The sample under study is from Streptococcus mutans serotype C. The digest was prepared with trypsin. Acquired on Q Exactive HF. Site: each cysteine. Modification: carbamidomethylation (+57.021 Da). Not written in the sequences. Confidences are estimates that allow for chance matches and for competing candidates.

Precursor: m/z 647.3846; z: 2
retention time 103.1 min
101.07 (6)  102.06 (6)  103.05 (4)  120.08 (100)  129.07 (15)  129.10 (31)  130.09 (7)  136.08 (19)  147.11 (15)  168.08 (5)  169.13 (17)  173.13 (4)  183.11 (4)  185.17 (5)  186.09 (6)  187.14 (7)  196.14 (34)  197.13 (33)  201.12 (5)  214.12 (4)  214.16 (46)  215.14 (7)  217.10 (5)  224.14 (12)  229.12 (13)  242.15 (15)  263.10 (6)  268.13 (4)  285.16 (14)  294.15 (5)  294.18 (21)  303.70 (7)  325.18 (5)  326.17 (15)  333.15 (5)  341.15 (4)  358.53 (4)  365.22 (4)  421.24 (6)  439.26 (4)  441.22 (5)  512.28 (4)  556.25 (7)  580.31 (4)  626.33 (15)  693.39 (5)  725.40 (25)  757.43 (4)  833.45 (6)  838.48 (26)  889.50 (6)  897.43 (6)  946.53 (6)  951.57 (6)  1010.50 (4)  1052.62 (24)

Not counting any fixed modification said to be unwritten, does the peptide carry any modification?
No reportable modification.

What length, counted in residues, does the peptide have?
Number of residues: 11.

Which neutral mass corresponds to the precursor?
1292.755 Da, the result of (m/z minus 1.00728) times 2.

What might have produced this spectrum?
QITLIVNFAFK
Estimated probability: 0.99
Other possibilities: nothing close

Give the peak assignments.
147.11 [y1], 294.18 [y2], 365.22 [y3], 512.28 [y4], 626.33 [y5], 725.40 [y6], 838.48 [y7], 951.57 [y8], 1052.62 [y9], 242.15 [b2], 129.10 [y1-H2O], 130.09 [y1-NH3], 224.14 [b2-H2O], 325.18 [b3-H2O], 326.17 [b3-NH3], 439.26 [b4-NH3], 101.07 [a1], 214.16 [a2], 187.14 [int(IT-CO)], 197.13 [int(IT-H2O)], 214.12 [int(VN)], 215.14 [int(IT)], 333.15 [int(NFA)], 120.08 [imm. F]

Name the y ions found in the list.
y1, y2, y3, y4, y5, y6, y7, y8 and y9.

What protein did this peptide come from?
DUF1002 domain-containing protein (A0A0E4G1E9), residues 247 to 257 (other genes whose proteins hold it: 5).